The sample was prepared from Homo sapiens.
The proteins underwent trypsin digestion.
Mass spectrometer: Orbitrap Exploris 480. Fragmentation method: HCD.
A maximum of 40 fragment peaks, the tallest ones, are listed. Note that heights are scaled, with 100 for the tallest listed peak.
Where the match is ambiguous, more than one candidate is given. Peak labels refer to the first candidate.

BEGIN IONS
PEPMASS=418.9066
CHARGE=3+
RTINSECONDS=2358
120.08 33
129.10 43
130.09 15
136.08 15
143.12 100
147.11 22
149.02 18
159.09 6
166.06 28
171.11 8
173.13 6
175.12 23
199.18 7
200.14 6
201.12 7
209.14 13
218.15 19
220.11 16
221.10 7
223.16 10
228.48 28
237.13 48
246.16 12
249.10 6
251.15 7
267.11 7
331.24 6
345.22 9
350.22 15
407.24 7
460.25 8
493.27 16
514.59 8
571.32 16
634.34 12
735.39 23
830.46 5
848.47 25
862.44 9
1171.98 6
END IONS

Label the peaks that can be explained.
147.11 -> y1, 218.15 -> y2, 331.24 -> y3, 634.34 -> y6, 735.39 -> y7, 848.47 -> y8, 493.27 -> y9^2, 171.11 -> b2, 407.24 -> b4, 129.10 -> y1-18, 130.09 -> y1-17, 200.14 -> y2-18, 201.12 -> y2-17, 830.46 -> y8-18, 143.12 -> a2, 350.22 -> int IVH

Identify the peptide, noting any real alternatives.
GIVHITSESLAK (0.99)